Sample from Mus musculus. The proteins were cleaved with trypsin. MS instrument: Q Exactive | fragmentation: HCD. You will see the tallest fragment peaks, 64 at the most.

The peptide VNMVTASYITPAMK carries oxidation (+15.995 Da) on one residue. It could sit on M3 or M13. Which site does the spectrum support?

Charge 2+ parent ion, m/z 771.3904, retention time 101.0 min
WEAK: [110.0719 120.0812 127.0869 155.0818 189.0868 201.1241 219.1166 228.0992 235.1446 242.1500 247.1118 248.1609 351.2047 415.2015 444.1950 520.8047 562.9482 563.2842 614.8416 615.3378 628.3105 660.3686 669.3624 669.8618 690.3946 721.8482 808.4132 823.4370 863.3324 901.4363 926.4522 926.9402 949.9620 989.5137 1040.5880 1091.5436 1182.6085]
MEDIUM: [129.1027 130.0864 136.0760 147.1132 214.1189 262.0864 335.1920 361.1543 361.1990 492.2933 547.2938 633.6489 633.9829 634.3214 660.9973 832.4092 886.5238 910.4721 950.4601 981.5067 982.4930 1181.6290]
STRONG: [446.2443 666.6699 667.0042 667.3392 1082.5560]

M3, not M13, is consistent with b3 at 361.1543, y4 at 446.2443 and y10 at 1082.5560. VNM[+15.9949]VTASYITPAMK, modified at M3.

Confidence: secure
Annotated peaks: 1082.5560: y10 | 446.2443: y4 | 361.1543: b3 | 910.4721: y8 | 981.5067: y9 | 1181.6290: y11 | 147.1132: y1 | 129.1027: y1-H2O | 547.2938: y5 | 130.0864: y1-NH3 | 214.1189: b2 | 136.0760: imm Y | 660.3686: y6 | 823.4370: y7 | 721.8482: y13²⁺